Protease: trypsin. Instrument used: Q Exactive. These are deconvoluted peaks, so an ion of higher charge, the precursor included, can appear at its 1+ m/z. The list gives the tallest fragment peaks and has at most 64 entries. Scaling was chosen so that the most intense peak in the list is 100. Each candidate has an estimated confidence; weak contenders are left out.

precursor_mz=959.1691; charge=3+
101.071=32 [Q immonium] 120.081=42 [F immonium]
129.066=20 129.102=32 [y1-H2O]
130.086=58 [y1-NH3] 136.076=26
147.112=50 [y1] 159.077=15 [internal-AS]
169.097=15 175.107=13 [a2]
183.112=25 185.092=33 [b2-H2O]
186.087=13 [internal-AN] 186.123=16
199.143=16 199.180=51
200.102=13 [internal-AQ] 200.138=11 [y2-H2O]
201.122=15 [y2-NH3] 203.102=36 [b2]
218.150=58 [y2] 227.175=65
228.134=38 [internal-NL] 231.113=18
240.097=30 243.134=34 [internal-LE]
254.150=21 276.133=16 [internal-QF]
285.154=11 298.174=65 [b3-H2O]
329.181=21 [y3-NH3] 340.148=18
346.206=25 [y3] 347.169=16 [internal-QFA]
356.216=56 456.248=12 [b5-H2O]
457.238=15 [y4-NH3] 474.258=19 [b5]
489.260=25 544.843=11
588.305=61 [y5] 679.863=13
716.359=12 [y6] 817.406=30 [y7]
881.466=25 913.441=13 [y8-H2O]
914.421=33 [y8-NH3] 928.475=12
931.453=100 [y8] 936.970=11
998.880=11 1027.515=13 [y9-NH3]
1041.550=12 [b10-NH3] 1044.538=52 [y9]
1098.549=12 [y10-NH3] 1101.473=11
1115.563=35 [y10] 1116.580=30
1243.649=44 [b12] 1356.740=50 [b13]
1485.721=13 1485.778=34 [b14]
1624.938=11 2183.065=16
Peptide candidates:
* TTLASLK[Carbamidomethyl]SAQANLEQFALNTQNQQAK, 60%
Observed mass: 2874.485 Da